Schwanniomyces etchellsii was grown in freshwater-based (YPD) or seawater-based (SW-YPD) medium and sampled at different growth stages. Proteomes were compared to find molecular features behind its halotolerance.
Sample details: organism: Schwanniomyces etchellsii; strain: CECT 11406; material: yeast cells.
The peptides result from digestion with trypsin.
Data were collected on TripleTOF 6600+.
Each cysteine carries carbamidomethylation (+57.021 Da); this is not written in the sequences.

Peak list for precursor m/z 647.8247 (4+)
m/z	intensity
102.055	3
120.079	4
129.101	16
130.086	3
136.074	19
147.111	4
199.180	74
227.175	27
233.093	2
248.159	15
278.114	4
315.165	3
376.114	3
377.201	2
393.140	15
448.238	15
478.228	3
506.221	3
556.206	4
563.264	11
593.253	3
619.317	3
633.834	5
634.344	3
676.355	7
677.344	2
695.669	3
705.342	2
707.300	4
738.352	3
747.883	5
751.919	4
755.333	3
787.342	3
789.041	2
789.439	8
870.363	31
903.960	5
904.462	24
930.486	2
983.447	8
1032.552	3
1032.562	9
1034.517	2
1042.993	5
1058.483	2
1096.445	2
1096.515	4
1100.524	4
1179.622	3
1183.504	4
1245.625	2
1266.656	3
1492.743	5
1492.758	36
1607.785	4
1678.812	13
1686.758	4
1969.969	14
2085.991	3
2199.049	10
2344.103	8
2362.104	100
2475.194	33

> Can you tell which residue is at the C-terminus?
Residue: lysine (K).

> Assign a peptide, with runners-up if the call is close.
LLYNDYKADPESFKDLIDAETK (0.99)

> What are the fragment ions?
147.111 y1, 248.159 y2, 377.201 y3, 448.238 y4, 563.264 y5, 676.355 y6, 789.439 y7, 904.462 y8, 1032.552 y9, 1179.622 y10, 1266.656 y11, 633.834 y11(2+), 1492.758 y13, 1607.785 y14, 1678.812 y15, 903.960 y16(2+), 1969.969 y17, 1042.993 y18(2+), 695.669 y18(3+), 2199.049 y19, 2362.104 y20, 2475.194 y21, 227.175 b2, 619.317 b5, 1096.515 b9, 705.342 b12(2+), 129.101 y1-18, 130.086 y1-17, 2344.103 y20-18, 199.180 a2, 278.114 int YN, 315.165 int KAD, 393.140 int YND, 478.228 int DYKA, 506.221 int LYND, 556.206 int YNDY, 102.055 immonium E, 120.079 immonium F, 136.074 immonium Y

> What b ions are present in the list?
b2, b5, b9 and b12.

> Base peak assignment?
m/z 2362.104 is due to y20, that is, the last 20 residues (YNDYKADPESFKDLIDAETK), charge 1+.

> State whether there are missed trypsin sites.
2 missed: after K7 and K14.